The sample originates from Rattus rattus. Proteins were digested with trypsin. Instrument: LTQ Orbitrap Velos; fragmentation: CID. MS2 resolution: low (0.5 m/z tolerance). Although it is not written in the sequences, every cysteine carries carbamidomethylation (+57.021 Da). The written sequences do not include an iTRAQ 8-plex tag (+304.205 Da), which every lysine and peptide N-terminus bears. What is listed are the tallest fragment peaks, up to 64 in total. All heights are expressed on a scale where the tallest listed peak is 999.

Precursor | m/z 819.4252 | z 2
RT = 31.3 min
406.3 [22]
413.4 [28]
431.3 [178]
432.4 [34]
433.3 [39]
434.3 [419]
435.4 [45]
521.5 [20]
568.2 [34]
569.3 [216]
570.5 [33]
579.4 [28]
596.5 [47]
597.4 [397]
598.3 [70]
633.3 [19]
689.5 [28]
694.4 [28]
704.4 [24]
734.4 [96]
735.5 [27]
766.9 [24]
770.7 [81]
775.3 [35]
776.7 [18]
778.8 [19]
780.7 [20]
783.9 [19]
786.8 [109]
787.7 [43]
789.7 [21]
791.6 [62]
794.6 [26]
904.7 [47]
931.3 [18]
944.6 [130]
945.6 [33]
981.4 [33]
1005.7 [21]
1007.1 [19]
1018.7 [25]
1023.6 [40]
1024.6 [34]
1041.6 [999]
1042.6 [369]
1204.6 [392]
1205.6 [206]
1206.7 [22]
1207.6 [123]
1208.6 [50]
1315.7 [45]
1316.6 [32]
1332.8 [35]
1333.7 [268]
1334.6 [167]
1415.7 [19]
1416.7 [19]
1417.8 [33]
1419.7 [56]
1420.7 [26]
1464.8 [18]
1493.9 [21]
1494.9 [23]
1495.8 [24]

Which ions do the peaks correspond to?
a1 at 406.3, y3 at 431.3, y3 M+1 at 432.4, b1 at 434.3, b1 M+1 at 435.4, y9^2 at 521.5, a2 at 569.3, b2-H2O at 579.4, b2 at 597.4, b2 M+1 at 598.3, y5 at 633.3, b3 at 694.4, y6 at 734.4, y6 M+1 at 735.5, b4 at 791.6, b5 at 904.7, y8 at 944.6, y8 M+1 at 945.6, b6 at 1005.7, y9-H2O at 1023.6, y9 at 1041.6, y9 M+1 at 1042.6, y10 at 1204.6, y10 M+1 at 1205.6, b8 at 1207.6, b8 M+1 at 1208.6

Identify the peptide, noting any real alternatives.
{"EYPPITSDQQR": "99%"}

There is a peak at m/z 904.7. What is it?
m/z 904.7 = b5; the first 5 residues (EYPPI), charge 1+.

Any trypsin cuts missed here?
Missed sites: 0.

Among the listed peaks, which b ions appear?
b1, b2, b3, b4, b5, b6 and b8.